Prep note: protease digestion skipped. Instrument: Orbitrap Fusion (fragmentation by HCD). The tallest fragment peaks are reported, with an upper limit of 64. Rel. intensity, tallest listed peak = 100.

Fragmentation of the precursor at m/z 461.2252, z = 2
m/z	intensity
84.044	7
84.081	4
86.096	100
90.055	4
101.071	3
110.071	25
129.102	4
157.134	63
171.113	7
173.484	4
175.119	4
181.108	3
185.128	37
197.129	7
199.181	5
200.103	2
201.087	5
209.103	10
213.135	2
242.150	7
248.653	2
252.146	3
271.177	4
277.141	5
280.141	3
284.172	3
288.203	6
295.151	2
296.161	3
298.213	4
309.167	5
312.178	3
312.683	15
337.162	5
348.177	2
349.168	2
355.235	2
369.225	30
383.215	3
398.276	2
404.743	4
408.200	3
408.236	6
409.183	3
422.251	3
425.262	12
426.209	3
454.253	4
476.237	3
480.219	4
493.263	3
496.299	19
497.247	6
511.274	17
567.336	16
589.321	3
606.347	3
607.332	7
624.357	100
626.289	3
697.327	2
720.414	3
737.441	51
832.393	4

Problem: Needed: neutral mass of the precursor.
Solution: 920.436 Da, which is the difference m/z − 1.00728 multiplied by 2.

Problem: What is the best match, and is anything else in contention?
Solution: [Gln->pyro-Glu]-QLAEAHAQA
Probability correct: 99%

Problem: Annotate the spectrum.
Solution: 84.044: a1 | 86.096: imm. L/I | 90.055: y1 | 101.071: imm. Q | 110.071: imm. H | 197.129: a2 | 200.103: y2-H2O | 201.087: y2-NH3 | 280.141: AHA internal | 296.161: b3 | 337.162: HAQ internal | 349.168: y7++ | 408.200: y4-H2O | 409.183: y4-NH3 | 426.209: y4 | 480.219: y5-NH3 | 497.247: y5 | 626.289: y6 | 697.327: y7 | 832.393: b8
Likely also present: ALLGAAHRL (2+, m/z 461.29): 185.128: b2 | 288.203: y2 | 298.213: b3 | 355.235: b4 | 425.262: y3 | 496.299: y4 | 567.336: y5 | 624.357: y6 | 737.441: y7